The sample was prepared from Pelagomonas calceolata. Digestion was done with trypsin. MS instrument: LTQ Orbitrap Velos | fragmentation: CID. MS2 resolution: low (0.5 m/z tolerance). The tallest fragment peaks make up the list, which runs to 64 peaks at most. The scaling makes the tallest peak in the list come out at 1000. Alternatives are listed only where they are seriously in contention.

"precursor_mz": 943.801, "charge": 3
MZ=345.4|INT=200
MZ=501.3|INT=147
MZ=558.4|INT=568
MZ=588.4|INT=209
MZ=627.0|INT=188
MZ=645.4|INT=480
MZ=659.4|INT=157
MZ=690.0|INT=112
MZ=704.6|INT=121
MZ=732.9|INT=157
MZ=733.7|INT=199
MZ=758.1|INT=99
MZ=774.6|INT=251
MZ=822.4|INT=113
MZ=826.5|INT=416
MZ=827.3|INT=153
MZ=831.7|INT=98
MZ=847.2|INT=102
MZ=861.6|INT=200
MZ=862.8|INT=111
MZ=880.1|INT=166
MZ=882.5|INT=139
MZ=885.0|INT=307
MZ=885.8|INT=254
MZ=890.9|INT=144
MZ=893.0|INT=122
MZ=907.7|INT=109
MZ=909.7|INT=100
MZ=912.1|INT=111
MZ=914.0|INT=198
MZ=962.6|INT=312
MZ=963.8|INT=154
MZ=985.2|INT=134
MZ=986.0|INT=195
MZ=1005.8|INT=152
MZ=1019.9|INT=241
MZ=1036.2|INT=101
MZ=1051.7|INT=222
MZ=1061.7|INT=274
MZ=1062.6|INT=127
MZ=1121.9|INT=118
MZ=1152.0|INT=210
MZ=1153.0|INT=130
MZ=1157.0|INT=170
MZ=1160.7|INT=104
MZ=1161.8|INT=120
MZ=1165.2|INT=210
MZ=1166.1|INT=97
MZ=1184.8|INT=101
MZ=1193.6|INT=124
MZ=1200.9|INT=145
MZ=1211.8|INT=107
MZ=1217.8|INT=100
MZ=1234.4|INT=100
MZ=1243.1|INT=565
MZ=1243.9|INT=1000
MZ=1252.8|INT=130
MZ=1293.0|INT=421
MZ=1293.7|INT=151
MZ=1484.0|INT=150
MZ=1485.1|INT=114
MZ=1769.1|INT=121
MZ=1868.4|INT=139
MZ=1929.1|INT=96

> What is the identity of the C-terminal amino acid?
Arginine, i.e. R.

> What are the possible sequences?
[+229.1629]-GGDVPSFDFTSGSWVVTSEGSGVVAR
Confidence: high, 99%
Alternative assignments: none found

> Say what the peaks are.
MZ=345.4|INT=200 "y3"
MZ=501.3|INT=147 "y5"
MZ=558.4|INT=568 "b4"
MZ=588.4|INT=209 "y6"
MZ=627.0|INT=188 "unassigned"
MZ=645.4|INT=480 "y7"
MZ=659.4|INT=157 "unassigned"
MZ=690.0|INT=112 "unassigned"
MZ=704.6|INT=121 "unassigned"
MZ=732.9|INT=157 "unassigned"
MZ=733.7|INT=199 "b13-H2O++"
MZ=758.1|INT=99 "unassigned"
MZ=774.6|INT=251 "y8"
MZ=822.4|INT=113 "unassigned"
MZ=826.5|INT=416 "b14-H2O++"
MZ=827.3|INT=153 "unassigned"
MZ=831.7|INT=98 "unassigned"
MZ=847.2|INT=102 "unassigned"
MZ=861.6|INT=200 "y9"
MZ=862.8|INT=111 "y9 isotope"
MZ=880.1|INT=166 "unassigned"
MZ=882.5|INT=139 "unassigned"
MZ=885.0|INT=307 "b15++"
MZ=885.8|INT=254 "unassigned"
MZ=890.9|INT=144 "unassigned"
MZ=893.0|INT=122 "unassigned"
MZ=907.7|INT=109 "unassigned"
MZ=909.7|INT=100 "unassigned"
MZ=912.1|INT=111 "unassigned"
MZ=914.0|INT=198 "unassigned"
MZ=962.6|INT=312 "y10"
MZ=963.8|INT=154 "unassigned"
MZ=985.2|INT=134 "b17++"
MZ=986.0|INT=195 "unassigned"
MZ=1005.8|INT=152 "unassigned"
MZ=1019.9|INT=241 "unassigned"
MZ=1036.2|INT=101 "unassigned"
MZ=1051.7|INT=222 "unassigned"
MZ=1061.7|INT=274 "y11"
MZ=1062.6|INT=127 "y11 isotope"
MZ=1121.9|INT=118 "b20++"
MZ=1152.0|INT=210 "unassigned"
MZ=1153.0|INT=130 "unassigned"
MZ=1157.0|INT=170 "unassigned"
MZ=1160.7|INT=104 "y12"
MZ=1161.8|INT=120 "unassigned"
MZ=1165.2|INT=210 "b21++"
MZ=1166.1|INT=97 "unassigned"
MZ=1184.8|INT=101 "b22-H2O++"
MZ=1193.6|INT=124 "b22++"
MZ=1200.9|INT=145 "unassigned"
MZ=1211.8|INT=107 "unassigned"
MZ=1217.8|INT=100 "unassigned"
MZ=1234.4|INT=100 "b23-H2O++"
MZ=1243.1|INT=565 "b23++"
MZ=1243.9|INT=1000 "y24++"
MZ=1252.8|INT=130 "b10"
MZ=1293.0|INT=421 "b24++"
MZ=1293.7|INT=151 "unassigned"
MZ=1484.0|INT=150 "b13"
MZ=1485.1|INT=114 "b13 isotope"
MZ=1769.1|INT=121 "b15"
MZ=1868.4|INT=139 "unassigned"
MZ=1929.1|INT=96 "unassigned"